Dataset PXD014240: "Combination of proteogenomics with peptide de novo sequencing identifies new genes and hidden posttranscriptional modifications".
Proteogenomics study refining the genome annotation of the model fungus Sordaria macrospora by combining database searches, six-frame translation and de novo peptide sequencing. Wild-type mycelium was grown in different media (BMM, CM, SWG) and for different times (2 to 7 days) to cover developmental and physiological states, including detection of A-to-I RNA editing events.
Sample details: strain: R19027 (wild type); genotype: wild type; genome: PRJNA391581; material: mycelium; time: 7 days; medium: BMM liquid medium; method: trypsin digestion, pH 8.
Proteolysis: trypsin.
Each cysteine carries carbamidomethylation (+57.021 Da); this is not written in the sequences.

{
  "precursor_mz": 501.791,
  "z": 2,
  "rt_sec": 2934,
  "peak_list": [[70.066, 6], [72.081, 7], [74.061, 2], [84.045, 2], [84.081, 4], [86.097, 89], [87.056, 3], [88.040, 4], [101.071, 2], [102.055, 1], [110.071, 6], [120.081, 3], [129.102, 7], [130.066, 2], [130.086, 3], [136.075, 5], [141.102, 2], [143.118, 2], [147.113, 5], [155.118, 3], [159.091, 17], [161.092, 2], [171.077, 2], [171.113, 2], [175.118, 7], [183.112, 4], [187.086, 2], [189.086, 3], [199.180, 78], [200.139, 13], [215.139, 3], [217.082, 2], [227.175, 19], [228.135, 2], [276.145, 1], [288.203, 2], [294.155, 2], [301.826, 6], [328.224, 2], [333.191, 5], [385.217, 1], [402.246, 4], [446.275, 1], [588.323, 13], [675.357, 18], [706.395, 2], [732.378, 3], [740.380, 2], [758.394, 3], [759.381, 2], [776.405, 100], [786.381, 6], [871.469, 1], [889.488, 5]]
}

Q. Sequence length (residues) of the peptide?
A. 8 residues long.

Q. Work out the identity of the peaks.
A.
175.118  y1 +R
288.203  y2 +L
402.246  y3 +N
588.323  y4 +W
675.357  y5 +S
776.405  y6 +T
889.488  y7 +I
227.175  b2 +LI
328.224  b3 +T
385.217  y3-NH3
758.394  y6-H2O
759.381  y6-NH3
199.180  a2
161.092  int TS-CO
171.077  int TS-H2O
189.086  int TS
200.139  int NL-CO
215.139  int IT
228.135  int NL
74.061  imm. T
86.097  imm. L/I
87.056  imm. N
159.091  imm. W

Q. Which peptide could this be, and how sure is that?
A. LITSWNLR
Conf.: firm, 99%
Alternative assignments: -

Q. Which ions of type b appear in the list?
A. b2 and b3.

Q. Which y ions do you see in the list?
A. y1, y2, y3, y4, y5, y6 and y7.

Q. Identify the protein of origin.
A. Uncharacterized protein (SMACR_03133, A0A8S9A2A4), residues 166 to 173.